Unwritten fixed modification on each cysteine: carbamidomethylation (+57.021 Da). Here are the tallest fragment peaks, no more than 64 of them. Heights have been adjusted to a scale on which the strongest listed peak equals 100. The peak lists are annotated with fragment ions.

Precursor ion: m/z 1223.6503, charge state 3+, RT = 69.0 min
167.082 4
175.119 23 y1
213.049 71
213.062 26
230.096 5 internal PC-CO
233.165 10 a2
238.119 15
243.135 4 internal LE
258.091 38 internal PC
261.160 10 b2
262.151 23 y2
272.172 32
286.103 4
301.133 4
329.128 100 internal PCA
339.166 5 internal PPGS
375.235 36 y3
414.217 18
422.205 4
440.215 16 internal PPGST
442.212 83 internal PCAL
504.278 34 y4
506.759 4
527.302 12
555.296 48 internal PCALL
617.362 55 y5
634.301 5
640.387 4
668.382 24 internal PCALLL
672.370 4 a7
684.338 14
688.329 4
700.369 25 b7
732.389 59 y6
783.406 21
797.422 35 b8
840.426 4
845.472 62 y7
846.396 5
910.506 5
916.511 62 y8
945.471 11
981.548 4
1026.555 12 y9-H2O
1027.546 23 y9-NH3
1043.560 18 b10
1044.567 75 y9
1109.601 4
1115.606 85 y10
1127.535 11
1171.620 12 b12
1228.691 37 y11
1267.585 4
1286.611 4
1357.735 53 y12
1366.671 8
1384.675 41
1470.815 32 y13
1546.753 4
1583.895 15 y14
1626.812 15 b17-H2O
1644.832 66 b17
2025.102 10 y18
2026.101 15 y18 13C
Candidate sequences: {"LFPPGSTPFVGATDSAVPCALLLELAQALDLELSR": "confident, 99%"}
Modifications: only the fixed ones
Molecular formula: C166H266N40O51S
Calculated mass: 3667.9171 Da
Error: +3.3 ppm
Intensity explained: 78%
Backbone bonds with an ion: 20 of 34
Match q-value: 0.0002
Protein: Glutaminyl-peptide cyclotransferase-like protein (QPCTL, Q9NXS2)
Species: Homo sapiens

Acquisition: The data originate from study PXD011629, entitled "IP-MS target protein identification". Experimental condition: material: SDS-PAGE gel band of immunoprecipitate; treatment: immunoprecipitation with monoclonal antibody; extract: antibody pull-down, in-gel digest. For digestion, trypsin was used. MS/MS fragmentation: HCD.